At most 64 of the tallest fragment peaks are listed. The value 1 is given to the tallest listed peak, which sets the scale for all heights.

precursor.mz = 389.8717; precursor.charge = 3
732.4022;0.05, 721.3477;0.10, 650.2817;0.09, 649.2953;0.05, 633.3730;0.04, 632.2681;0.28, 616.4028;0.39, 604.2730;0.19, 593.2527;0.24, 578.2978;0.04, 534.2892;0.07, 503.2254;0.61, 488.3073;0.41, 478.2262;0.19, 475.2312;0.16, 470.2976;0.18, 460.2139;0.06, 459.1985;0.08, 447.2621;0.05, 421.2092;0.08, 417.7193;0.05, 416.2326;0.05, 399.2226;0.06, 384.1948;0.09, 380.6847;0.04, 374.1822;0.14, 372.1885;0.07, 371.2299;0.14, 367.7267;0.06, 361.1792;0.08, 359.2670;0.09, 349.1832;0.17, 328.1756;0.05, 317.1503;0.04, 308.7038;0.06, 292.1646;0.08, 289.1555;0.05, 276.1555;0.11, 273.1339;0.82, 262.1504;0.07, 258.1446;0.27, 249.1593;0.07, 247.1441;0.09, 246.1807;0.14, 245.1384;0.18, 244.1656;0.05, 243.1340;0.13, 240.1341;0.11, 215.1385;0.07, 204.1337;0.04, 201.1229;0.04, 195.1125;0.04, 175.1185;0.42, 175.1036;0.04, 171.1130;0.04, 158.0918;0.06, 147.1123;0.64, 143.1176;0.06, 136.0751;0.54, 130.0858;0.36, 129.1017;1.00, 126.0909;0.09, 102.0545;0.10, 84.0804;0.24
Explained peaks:
ion	m/z
y1	175.1185
y2	262.1504
y3	349.1832
y4	478.2262
y5	593.2527
y6	721.3477
y6++	361.1792
y7++	417.7193
b3	447.2621
y1-NH3	158.0918
y4-H2O	460.2139
b2-NH3	317.1503
a1	143.1176
parent-NH3+++	384.1948
imm K-NH3	84.0804
imm E	102.0545
imm K(ac)-NH3	126.0909
imm Y	136.0751
Best match: K(+42.01)YIKDESSR (15%); or (+42.01)-KYIKDESSR (10%)

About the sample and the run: Yeast (Saccharomyces cerevisiae) strains expressing HA-tagged Tom40 or a Tom40-18 variant were compared with a pdr5-deletion strain carrying the empty p426-ADH vector, four replicates each. The design likely probes proteins associated with the mitochondrial outer membrane translocase Tom40. Sample conditions: organism: Saccharomyces cerevisiae. Cleavage enzyme: trypsin. Fragmentation method: HCD.